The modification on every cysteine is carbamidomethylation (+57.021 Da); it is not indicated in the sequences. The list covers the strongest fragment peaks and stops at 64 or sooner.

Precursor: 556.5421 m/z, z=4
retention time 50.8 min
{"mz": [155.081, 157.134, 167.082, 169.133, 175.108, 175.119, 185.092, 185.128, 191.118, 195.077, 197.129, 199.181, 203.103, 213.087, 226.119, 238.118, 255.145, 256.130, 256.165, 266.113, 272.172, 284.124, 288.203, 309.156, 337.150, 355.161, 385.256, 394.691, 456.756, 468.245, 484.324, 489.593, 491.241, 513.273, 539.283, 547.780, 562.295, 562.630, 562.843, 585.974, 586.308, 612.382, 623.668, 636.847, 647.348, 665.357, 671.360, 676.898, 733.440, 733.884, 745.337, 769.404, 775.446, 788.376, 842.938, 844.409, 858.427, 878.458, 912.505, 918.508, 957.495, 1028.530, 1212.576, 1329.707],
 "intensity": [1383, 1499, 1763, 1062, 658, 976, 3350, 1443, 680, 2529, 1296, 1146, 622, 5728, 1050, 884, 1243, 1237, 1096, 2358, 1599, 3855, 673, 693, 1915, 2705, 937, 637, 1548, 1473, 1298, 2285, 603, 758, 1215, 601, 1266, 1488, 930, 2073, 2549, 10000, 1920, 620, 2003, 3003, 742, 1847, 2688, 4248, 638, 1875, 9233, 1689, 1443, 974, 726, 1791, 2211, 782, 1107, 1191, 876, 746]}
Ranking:
- [+26.0157]-EGAALAFAHGFNVHYGAVIPR [favoured]
Neutral mass: 2222.139 Da
Assigned peaks: y1 at 175.119, y2 at 272.172, y3 at 385.256, y4 at 484.324, y6 at 612.382, y7 at 775.446, y8 at 912.505, y8²⁺ at 456.756, y11²⁺ at 636.847, y12 at 1329.707, y12²⁺ at 665.357, y13²⁺ at 733.884, y13³⁺ at 489.593, y14²⁺ at 769.404, y14³⁺ at 513.273, y15²⁺ at 842.938, y15³⁺ at 562.295, y16²⁺ at 878.458, y16³⁺ at 585.974, y17³⁺ at 623.668, y18³⁺ at 647.348, b2 at 213.087, b3 at 284.124, b4 at 355.161, b5 at 468.245, b6 at 539.283, b12 at 1212.576, y2-NH3 at 255.145, b2-H2O at 195.077, b3-H2O at 266.113, b4-H2O at 337.150, a2 at 185.092, a3 at 256.130, int AL-CO at 157.134, int AL at 185.128, int AAL at 256.165, y15³⁺ isotope at 562.630, y16³⁺ isotope at 586.308

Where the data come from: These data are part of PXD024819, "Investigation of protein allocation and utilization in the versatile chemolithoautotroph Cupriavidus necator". In terms of species, the sample is from Cupriavidus necator H16. Conditions of this sample: strain: H16 (DSM 428); genome: GCA_000009285.2; material: whole cells; setting: chemostat steady state; medium: minimal medium, ammonium limitation (fructose carbon source); dilution rate: 0.20 per hour. The peptides come from proteins digested with trypsin. The peptide ions were fragmented by HCD; the mass spectrometer was Q Exactive HF.